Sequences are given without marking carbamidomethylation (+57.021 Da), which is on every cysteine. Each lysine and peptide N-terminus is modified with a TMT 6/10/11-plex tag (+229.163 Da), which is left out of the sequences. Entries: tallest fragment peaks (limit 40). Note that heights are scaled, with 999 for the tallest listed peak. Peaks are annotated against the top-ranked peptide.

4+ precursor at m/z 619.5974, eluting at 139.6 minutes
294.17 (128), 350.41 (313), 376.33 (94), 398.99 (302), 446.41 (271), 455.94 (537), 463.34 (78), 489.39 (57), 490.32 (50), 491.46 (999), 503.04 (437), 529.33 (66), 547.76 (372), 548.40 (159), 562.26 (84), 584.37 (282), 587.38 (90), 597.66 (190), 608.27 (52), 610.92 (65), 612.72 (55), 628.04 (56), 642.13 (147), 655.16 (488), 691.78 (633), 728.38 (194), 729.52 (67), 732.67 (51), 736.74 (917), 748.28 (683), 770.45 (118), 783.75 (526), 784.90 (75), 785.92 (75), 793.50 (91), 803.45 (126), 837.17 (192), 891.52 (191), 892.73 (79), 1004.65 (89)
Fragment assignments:
350.41: y4++
376.33: y1+
398.99: y9+++ or y5++
446.41: y2-NH3+ or b6++
455.94: y6++
463.34: y2+
491.46: y11+++ or y7++
503.04: b7++
529.33: y12+++
547.76: y8++
562.26: y3+
584.37: b8++
597.66: y9++
642.13: b9++
655.16: y10++
691.78: b10++
728.38: b5+
729.52: b5+ iso1
736.74: y11++
748.28: b11++
783.75: b12++
891.52: b6+
1004.65: b7+
Top candidate: QAVAEYLYDVLANPHVSK
Assignment confidence: 99%
Mods: only the fixed ones | Intensity explained: 84% | Cleavages seen: 12 of 17 | Precursor neutral mass: 2474.360 Da | Residues the ladder does not order: Q1-E5, N13-P14

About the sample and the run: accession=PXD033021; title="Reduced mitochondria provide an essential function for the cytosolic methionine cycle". The biological material was derived from Paratrimastix pyriformis. enzyme=trypsin. Data were collected with CID fragmentation on Orbitrap Fusion. Fragment masses are of low resolution, good to about 0.5 m/z.